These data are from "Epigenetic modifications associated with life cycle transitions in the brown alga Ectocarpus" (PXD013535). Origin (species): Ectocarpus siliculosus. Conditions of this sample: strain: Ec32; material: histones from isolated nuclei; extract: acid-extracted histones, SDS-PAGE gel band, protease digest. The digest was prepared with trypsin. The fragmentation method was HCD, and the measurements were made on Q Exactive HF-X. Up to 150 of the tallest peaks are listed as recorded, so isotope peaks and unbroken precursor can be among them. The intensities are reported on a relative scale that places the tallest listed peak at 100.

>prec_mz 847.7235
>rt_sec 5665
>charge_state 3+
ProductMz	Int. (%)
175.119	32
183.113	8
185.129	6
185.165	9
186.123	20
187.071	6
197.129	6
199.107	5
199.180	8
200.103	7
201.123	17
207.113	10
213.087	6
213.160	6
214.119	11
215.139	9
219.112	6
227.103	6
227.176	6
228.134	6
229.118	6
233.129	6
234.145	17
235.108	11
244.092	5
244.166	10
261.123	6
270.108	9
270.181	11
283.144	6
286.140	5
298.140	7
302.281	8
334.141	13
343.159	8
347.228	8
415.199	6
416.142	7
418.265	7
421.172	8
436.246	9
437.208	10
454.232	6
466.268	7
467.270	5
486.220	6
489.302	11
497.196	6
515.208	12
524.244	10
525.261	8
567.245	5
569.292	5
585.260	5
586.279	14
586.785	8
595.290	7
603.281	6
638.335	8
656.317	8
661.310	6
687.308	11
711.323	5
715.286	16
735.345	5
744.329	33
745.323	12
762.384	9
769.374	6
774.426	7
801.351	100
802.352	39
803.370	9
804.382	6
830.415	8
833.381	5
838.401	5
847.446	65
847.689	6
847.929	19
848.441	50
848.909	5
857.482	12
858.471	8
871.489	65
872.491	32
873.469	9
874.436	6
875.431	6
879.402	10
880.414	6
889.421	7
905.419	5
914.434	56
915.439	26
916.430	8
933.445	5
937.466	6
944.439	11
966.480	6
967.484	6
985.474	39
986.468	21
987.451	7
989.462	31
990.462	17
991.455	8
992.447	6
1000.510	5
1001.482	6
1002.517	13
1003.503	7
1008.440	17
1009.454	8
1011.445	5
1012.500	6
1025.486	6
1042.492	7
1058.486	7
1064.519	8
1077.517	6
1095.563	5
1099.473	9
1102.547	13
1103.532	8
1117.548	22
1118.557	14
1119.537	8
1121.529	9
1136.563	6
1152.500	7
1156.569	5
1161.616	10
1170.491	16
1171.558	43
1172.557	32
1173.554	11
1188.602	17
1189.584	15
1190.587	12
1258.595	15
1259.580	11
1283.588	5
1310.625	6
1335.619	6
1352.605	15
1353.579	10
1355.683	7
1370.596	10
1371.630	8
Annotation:
175.119  y1
219.112  y3 2+
228.134  internal-IGG
244.092  b3
286.140  internal-DVA
298.140  internal-AEP
343.159  internal-GDVA
416.142  b5
437.208  y3
497.196  b6-H2O
515.208  b6
524.244  y4
569.292  internal-PDTAAL
586.279  y10 2+
586.785  y10 2+ M+1
687.308  y5
715.286  b8
744.329  y6
801.351  y7
802.352  y7 M+1
905.419  y17-NH3 2+
914.434  y8
915.439  y8 M+1
985.474  y9
1170.491  b13
1171.558  y10
1172.557  y10 M+1
1173.554  y10 M+2
1258.595  y11
1283.588  b14
1352.605  b15-H2O
1370.596  b15
Peptide: GADGDVAEPDTAALSWAIGGYSFDR, probability 99%
Modifications: none; Elemental formula: C111H161N29O40; Calculated mass: 2540.1456 Da; Backbone bonds with an ion: 15 of 24; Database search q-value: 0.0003; From protein: Leucyl aminopeptidase (Esi_0331_0019, D7FXS8); Position in protein: 137-161; Protein's organism: Ectocarpus siliculosus; Observed mass: 2540.149 Da